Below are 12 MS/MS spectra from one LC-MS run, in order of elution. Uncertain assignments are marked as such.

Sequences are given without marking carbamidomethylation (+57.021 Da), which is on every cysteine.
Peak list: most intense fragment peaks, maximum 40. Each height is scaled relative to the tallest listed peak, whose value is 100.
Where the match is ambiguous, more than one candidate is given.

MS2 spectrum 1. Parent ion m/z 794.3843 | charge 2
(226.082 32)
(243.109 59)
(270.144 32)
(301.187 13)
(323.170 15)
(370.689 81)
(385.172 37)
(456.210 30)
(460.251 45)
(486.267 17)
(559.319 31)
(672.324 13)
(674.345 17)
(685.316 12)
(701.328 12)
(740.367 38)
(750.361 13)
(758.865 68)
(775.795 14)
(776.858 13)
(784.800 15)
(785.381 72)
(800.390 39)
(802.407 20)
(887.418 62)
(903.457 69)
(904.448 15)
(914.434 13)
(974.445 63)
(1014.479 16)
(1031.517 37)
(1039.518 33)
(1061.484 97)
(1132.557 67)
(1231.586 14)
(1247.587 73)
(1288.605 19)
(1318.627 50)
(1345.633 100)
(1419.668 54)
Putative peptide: APTADTQTQN(+0.98)VNQAK (near certain)
Calculated mass: 1586.7536 Da; Explained intensity: 55%
Ion assignments:
m/z 460.251: y4+
m/z 559.319: y5+ +V
m/z 674.345: y6+ +N(+0.98)
m/z 802.407: y7+ +Q
m/z 903.457: y8+ +T
m/z 1031.517: y9+ +Q
m/z 1132.557: y10+ +T
m/z 1247.587: y11+ +D
m/z 1318.627: y12+ +A
m/z 1419.668: y13+ +T
m/z 758.865: y14++ +P
m/z 270.144: b3+ +APT
m/z 456.210: b5+ +AD
m/z 685.316: b7+ +TQ
m/z 914.434: b9+ +TQ
m/z 1014.479: y9-NH3+
m/z 701.328: y13-H2O++
m/z 750.361: y14-NH3++
m/z 323.170: b4-H2O+
m/z 785.381: precursor-H2O++
m/z 243.109: internal NQ
m/z 385.172: internal PTAD

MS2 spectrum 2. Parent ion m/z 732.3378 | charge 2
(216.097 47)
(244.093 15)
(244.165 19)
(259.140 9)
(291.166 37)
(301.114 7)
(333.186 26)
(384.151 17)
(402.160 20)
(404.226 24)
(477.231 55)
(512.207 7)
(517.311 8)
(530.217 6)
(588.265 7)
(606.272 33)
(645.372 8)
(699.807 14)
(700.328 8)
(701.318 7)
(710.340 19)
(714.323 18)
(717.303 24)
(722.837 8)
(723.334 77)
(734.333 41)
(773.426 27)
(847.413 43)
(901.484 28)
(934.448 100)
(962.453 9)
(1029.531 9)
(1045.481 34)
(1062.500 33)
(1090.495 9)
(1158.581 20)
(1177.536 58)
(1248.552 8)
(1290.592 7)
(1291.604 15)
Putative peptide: TGGADQSLQQ(+0.98)GEGSK (near certain)
Calculated mass: 1462.6536 Da; Explained intensity: 70%
Ion assignments:
m/z 291.166: y3+ +GSK
m/z 477.231: y5+ +GE
m/z 606.272: y6+ +Q(+0.98)
m/z 734.333: y7+ +Q
m/z 847.413: y8+ +L
m/z 934.448: y9+ +S
m/z 1062.500: y10+ +Q
m/z 1177.536: y11+ +D
m/z 1248.552: y12+ +A
m/z 216.097: b3+ +TGG
m/z 402.160: b5+ +AD
m/z 530.217: b6+ +Q
m/z 588.265: y6-H2O+
m/z 717.303: y7-NH3+
m/z 1045.481: y10-NH3+
m/z 384.151: b5-H2O+
m/z 512.207: b6-H2O+
m/z 723.334: precursor-H2O++
m/z 244.093: internal DQ
m/z 301.114: internal GGAD

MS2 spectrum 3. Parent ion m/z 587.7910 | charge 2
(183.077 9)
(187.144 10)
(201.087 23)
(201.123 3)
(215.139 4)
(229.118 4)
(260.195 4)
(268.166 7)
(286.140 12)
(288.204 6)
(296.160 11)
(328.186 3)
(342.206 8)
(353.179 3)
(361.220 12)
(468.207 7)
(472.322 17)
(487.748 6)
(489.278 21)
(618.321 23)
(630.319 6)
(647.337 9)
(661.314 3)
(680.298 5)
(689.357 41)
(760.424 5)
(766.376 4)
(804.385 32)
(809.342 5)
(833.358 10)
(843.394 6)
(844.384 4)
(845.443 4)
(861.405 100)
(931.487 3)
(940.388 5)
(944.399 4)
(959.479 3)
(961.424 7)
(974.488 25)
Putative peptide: EALGDAQ(+0.98)QSVR (near certain)
Calculated mass: 1173.5626 Da; Explained intensity: 71%
Ion assignments:
m/z 361.220: y3+ +SVR
m/z 489.278: y4+ +Q
m/z 618.321: y5+ +Q(+0.98)
m/z 689.357: y6+ +A
m/z 804.385: y7+ +D
m/z 861.405: y8+ +G
m/z 974.488: y9+ +L
m/z 487.748: y9++
m/z 201.087: b2+ +EA
m/z 843.394: y8-H2O+
m/z 844.384: y8-NH3+
m/z 183.077: b2-H2O+
m/z 296.160: b3-H2O+
m/z 353.179: b4-H2O+
m/z 468.207: b5-H2O+
m/z 286.140: internal LGD

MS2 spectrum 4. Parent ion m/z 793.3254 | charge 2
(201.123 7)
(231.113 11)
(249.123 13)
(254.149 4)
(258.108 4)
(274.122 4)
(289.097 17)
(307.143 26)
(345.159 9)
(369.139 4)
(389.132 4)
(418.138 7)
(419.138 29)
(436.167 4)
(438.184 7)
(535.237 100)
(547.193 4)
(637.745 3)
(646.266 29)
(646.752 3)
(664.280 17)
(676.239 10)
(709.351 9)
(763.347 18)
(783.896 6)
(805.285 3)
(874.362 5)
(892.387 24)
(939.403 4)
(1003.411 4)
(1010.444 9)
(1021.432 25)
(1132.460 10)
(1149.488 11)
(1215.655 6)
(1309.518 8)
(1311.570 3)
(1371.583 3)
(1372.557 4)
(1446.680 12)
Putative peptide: EFCQQ(+0.98)EVEPMCK (near certain)
Calculated mass: 1584.6259 Da; Explained intensity: 79%
Ion assignments:
m/z 307.143: y2+ +CK
m/z 438.184: y3+ +M
m/z 535.237: y4+ +P
m/z 664.280: y5+ +E
m/z 763.347: y6+ +V
m/z 892.387: y7+ +E
m/z 1021.432: y8+ +Q(+0.98)
m/z 1149.488: y9+ +Q
m/z 1309.518: y10+ +C
m/z 646.266: y5-H2O+
m/z 1003.411: y8-H2O+
m/z 1132.460: y9-NH3+
m/z 646.752: y10-NH3++
m/z 419.138: b3-H2O+
m/z 547.193: b4-H2O+
m/z 676.239: b5-H2O+
m/z 805.285: b6-H2O+
m/z 249.123: a2+
m/z 258.108: internal QQ(+0.98)
m/z 289.097: internal CQ
m/z 389.132: internal PMC
m/z 418.138: internal CQQ(+0.98)
m/z 436.167: internal FCQ

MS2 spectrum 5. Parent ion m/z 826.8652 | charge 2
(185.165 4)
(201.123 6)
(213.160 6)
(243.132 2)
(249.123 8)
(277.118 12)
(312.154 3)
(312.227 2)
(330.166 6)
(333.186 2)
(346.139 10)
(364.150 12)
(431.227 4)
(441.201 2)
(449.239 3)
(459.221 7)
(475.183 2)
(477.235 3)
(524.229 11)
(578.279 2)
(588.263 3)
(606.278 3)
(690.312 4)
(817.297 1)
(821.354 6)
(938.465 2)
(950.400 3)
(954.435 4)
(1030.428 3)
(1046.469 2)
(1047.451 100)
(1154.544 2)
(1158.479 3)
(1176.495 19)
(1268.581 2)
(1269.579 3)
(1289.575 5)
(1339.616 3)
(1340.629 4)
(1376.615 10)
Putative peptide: FESLEPEMNNQ(+0.98)ASR (toss-up) / FESLEPEMNN(+0.98)QASR (long shot) / FESLEPEMN(+0.98)NQASR (long shot)
The site of the modification is ambiguous.
Ion assignments, assuming the first:
m/z 333.186: y3+ +ASR
m/z 690.312: y6+ +NNQ(+0.98)
m/z 821.354: y7+ +M
m/z 950.400: y8+ +E
m/z 1047.451: y9+ +P
m/z 524.229: y9++
m/z 1176.495: y10+ +E
m/z 1289.575: y11+ +L
m/z 1376.615: y12+ +S
m/z 277.118: b2+ +FE
m/z 364.150: b3+ +S
m/z 477.235: b4+ +L
m/z 606.278: b5+ +E
m/z 1030.428: y9-NH3+
m/z 1158.479: y10-H2O+
m/z 346.139: b3-H2O+
m/z 459.221: b4-H2O+
m/z 588.263: b5-H2O+
m/z 249.123: a2+
m/z 449.239: a4+
m/z 578.279: a5+
m/z 201.123: internal SL
m/z 243.132: internal LE
m/z 312.154: internal ESL-H2O
m/z 330.166: internal ESL

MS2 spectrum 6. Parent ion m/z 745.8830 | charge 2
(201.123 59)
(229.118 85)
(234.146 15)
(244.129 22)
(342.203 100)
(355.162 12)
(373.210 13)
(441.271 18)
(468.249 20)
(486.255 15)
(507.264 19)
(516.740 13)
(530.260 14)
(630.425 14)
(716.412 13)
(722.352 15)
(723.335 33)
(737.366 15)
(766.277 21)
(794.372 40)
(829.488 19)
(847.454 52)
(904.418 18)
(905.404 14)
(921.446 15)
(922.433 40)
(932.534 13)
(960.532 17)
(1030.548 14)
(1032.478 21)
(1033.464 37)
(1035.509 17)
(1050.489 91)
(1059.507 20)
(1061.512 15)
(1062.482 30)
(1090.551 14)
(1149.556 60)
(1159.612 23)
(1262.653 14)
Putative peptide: DLLVQQASQ(+0.98)CLSK (near certain)
Calculated mass: 1489.7446 Da; Explained intensity: 63%
Ion assignments:
m/z 234.146: y2+ +SK
m/z 507.264: y4+ +CL
m/z 723.335: y6+ +SQ(+0.98)
m/z 794.372: y7+ +A
m/z 922.433: y8+ +Q
m/z 1050.489: y9+ +Q
m/z 1149.556: y10+ +V
m/z 1262.653: y11+ +L
m/z 229.118: b2+ +DL
m/z 342.203: b3+ +L
m/z 441.271: b4+ +V
m/z 904.418: y8-H2O+
m/z 905.404: y8-NH3+
m/z 1032.478: y9-H2O+
m/z 1033.464: y9-NH3+
m/z 516.740: y9-H2O++
m/z 201.123: a2+
m/z 737.366: precursor-NH3++

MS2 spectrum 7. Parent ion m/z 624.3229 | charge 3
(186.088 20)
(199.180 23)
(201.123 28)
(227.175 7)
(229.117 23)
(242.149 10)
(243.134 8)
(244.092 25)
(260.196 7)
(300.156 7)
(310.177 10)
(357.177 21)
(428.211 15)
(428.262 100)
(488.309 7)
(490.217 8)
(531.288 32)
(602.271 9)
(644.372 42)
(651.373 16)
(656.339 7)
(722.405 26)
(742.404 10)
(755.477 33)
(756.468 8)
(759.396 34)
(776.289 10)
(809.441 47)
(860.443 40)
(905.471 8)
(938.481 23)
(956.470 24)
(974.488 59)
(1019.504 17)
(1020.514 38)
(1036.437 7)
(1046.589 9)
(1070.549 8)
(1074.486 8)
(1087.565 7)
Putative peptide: AN(+0.98)LQIDQINTDLNLER (toss-up) / ANLQ(+0.98)IDQINTDLNLER (long shot)
The site of the modification is ambiguous.
Ion assignments, assuming the first:
m/z 531.288: y4+
m/z 644.372: y5+ +L
m/z 759.396: y6+ +D
m/z 860.443: y7+ +T
m/z 974.488: y8+ +N
m/z 1087.565: y9+ +I
m/z 300.156: b3+ +AN(+0.98)L
m/z 428.211: b4+ +Q
m/z 956.470: y8-H2O+
m/z 1070.549: y9-NH3+
m/z 357.177: internal N(+0.98)LQ

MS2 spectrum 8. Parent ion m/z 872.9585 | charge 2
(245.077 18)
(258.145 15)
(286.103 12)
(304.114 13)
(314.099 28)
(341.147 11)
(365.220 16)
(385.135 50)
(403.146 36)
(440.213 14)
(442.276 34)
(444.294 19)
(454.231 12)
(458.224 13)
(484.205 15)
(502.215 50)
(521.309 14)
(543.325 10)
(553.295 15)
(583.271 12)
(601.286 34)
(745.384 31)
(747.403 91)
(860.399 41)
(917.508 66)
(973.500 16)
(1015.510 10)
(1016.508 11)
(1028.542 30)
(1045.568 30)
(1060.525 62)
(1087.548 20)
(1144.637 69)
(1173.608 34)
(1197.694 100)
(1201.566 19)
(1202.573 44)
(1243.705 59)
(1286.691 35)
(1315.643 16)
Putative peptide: DQ(+0.98)SAVVVQGLPEGVAFK (near certain)
Calculated mass: 1743.9043 Da; Explained intensity: 54%
Ion assignments:
m/z 365.220: y3+ +AFK
m/z 521.309: y5+ +GV
m/z 747.403: y7+ +PE
m/z 917.508: y9+ +GL
m/z 1045.568: y10+ +Q
m/z 1144.637: y11+ +V
m/z 1243.705: y12+ +V
m/z 245.077: b2+ +DQ(+0.98)
m/z 403.146: b4+ +SA
m/z 502.215: b5+ +V
m/z 601.286: b6+ +V
m/z 1028.542: y10-NH3+
m/z 314.099: b3-H2O+
m/z 385.135: b4-H2O+
m/z 484.205: b5-H2O+
m/z 583.271: b6-H2O+
m/z 304.114: a3+
m/z 258.145: internal SAV
m/z 454.231: internal PEGVA
Another precursor seems to contribute: EATGVLLSIDGEDGIVR (2+, m/z 872.46): y4+ 444.294, b5+ 458.224, y7+ 745.384, y9+ 973.500, y10+ 1060.525, y11+ 1173.608, y12+ 1286.691

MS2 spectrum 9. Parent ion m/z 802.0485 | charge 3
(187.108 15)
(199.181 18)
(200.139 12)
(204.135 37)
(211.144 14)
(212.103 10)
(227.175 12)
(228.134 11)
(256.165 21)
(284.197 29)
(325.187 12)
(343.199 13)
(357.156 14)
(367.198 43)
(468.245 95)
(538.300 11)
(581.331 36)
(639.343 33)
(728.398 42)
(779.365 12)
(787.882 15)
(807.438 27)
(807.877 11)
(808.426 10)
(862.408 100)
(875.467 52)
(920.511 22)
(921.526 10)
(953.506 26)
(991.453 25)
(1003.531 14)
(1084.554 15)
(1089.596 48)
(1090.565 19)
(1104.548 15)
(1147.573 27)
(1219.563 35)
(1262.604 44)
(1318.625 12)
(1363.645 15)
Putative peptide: GVVSMANNGPNTN(+0.98)GSQFFITYGK (near certain)
Calculated mass: 2403.1165 Da; Explained intensity: 52%
Ion assignments:
m/z 204.135: y2+ +GK
m/z 367.198: y3+ +Y
m/z 468.245: y4+ +T
m/z 581.331: y5+ +I
m/z 728.398: y6+ +F
m/z 875.467: y7+ +F
m/z 1003.531: y8+ +Q
m/z 1090.565: y9+ +S
m/z 1147.573: y10+ +G
m/z 1262.604: y11+ +N(+0.98)
m/z 1363.645: y12+ +T
m/z 787.882: y14++ +PN
m/z 256.165: b3+ +GVV
m/z 343.199: b4+ +S
m/z 187.108: y2-NH3+
m/z 779.365: y14-NH3++
m/z 807.877: y15-NH3++
m/z 325.187: b4-H2O+
m/z 212.103: internal PN

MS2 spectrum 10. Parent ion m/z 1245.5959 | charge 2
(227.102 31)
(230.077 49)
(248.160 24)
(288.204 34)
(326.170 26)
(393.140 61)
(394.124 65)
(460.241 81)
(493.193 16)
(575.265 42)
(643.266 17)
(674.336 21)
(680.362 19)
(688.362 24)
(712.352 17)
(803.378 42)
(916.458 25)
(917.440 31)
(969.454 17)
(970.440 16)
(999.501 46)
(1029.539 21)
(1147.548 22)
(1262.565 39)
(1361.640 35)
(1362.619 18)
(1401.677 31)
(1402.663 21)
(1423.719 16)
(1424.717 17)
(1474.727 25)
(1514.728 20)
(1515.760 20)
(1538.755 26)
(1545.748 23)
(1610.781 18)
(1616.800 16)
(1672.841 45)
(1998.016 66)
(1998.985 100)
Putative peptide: DN(+0.98)YVPEVSALDQEIIEVDPDTK (likely) / DNYVPEVSALDQEIIEVDPDTK selected as M+1 (long shot)
The extra dalton could be deamidation or an isotope peak.
Ion assignments, assuming the first:
m/z 248.160: y2+ +TK
m/z 460.241: y4+ +PD
m/z 575.265: y5+ +D
m/z 674.336: y6+ +V
m/z 803.378: y7+ +E
m/z 916.458: y8+ +I
m/z 1029.539: y9+ +I
m/z 1401.677: y12+ +DQE
m/z 1672.841: y15+ +SAL
m/z 999.501: y18++ +PEV
m/z 394.124: b3+ +DN(+0.98)Y
m/z 493.193: b4+ +V
m/z 227.102: internal PE
m/z 326.170: internal VPE

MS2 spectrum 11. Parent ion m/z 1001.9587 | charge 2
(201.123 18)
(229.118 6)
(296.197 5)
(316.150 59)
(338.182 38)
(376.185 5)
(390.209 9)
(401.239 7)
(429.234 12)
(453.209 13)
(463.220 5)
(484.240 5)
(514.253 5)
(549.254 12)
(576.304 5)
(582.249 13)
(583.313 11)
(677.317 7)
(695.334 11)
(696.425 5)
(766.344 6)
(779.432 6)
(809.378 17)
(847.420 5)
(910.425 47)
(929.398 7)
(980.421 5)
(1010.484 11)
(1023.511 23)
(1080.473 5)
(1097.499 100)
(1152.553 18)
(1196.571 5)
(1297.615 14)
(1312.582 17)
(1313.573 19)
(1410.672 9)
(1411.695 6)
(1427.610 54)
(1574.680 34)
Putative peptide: SLDLFN(+0.98)CEITNLEDYR (near certain)
Calculated mass: 2001.8990 Da; Explained intensity: 60%
Ion assignments:
m/z 338.182: y2+ +YR
m/z 453.209: y3+ +D
m/z 582.249: y4+ +E
m/z 695.334: y5+ +L
m/z 809.378: y6+ +N
m/z 910.425: y7+ +T
m/z 1023.511: y8+ +I
m/z 1152.553: y9+ +E
m/z 1312.582: y10+ +C
m/z 1427.610: y11+ +N(+0.98)
m/z 1574.680: y12+ +F
m/z 201.123: b2+ +SL
m/z 316.150: b3+ +D
m/z 429.234: b4+ +L
m/z 576.304: b5+ +F
m/z 401.239: a4+
m/z 229.118: internal LD
m/z 376.185: internal DLF

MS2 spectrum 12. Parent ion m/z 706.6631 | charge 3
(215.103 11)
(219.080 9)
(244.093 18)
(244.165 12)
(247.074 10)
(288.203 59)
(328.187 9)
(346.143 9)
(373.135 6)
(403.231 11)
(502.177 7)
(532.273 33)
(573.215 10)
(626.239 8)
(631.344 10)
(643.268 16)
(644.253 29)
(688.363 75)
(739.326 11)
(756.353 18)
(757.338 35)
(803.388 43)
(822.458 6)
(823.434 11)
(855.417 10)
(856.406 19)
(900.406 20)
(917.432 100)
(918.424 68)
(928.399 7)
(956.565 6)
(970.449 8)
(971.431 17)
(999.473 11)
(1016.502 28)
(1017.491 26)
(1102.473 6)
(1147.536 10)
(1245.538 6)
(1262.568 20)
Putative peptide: DQQ(+0.98)EAALVDMVNDGVEDLR (very likely) / DQ(+0.98)QEAALVDMVNDGVEDLR (long shot)
The site of the modification is ambiguous.
Calculated mass: 2116.9583 Da; Explained intensity: 77%
Ion assignments, assuming the first:
m/z 288.203: y2+ +LR
m/z 403.231: y3+ +D
m/z 532.273: y4+ +E
m/z 631.344: y5+ +V
m/z 688.363: y6+ +G
m/z 803.388: y7+ +D
m/z 917.432: y8+ +N
m/z 1016.502: y9+ +V
m/z 1147.536: y10+ +M
m/z 1262.568: y11+ +D
m/z 244.093: b2+ +DQ
m/z 373.135: b3+ +Q(+0.98)
m/z 502.177: b4+ +E
m/z 573.215: b5+ +A
m/z 644.253: b6+ +A
m/z 757.338: b7+ +L
m/z 856.406: b8+ +V
m/z 971.431: b9+ +D
m/z 1102.473: b10+ +M
m/z 900.406: y8-NH3+
m/z 999.473: y9-NH3+
m/z 1245.538: y11-NH3+
m/z 626.239: b6-H2O+
m/z 739.326: b7-H2O+
m/z 215.103: internal VD
m/z 219.080: internal DM-CO
m/z 247.074: internal DM
m/z 328.187: internal LVD
m/z 346.143: internal VDM

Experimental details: Sample source (organism): Homo sapiens. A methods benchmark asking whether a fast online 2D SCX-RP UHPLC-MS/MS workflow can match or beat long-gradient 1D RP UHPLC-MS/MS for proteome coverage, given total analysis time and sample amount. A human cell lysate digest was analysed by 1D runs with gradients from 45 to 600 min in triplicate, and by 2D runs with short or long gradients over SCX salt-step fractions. Sample conditions: run type: fraction series; material: cell lysate tryptic digest; method: 2D SCX-RP UHPLC-MS/MS, long gradients; fraction: SCX 10 mM salt step. Peptides were generated by digestion with trypsin. Fragmentation by HCD.